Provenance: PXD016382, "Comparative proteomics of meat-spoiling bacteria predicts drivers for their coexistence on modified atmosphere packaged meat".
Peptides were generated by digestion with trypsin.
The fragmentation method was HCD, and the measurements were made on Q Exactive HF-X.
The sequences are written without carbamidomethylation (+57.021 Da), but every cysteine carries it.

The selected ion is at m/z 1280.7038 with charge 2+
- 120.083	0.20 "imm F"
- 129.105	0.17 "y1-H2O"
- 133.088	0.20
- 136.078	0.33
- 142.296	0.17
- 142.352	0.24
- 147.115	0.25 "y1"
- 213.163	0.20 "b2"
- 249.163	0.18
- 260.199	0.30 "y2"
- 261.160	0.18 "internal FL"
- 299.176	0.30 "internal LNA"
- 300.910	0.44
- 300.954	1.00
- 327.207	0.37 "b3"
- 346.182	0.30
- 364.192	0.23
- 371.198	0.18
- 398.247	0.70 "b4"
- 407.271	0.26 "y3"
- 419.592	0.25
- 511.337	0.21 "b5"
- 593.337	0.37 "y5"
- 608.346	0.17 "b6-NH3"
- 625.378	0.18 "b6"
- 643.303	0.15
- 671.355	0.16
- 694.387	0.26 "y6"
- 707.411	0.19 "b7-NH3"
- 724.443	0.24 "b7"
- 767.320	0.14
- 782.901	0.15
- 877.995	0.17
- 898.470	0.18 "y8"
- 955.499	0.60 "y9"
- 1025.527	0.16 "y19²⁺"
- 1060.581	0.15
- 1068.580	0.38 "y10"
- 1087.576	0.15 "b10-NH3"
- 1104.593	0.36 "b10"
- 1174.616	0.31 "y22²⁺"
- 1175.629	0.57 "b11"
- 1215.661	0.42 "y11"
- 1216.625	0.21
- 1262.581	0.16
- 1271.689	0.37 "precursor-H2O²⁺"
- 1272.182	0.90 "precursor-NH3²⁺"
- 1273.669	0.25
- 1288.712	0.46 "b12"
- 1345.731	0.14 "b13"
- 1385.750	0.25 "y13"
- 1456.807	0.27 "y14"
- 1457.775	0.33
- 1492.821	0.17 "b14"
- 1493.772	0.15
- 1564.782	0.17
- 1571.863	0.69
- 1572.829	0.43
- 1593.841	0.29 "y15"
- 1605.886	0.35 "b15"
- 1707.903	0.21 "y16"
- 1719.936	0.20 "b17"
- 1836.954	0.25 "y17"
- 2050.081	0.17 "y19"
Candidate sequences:
  VLNALNVENHALGFLGGFTGEFIK (confidence 99%)
Chemical formula: C119H182N30O33 | Calculated mass: 2559.3486 Da | Mass error: +17.4 ppm | Backbone bonds with an ion: 21 of 23 | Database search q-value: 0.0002 | Measured neutral mass: 2559.393 Da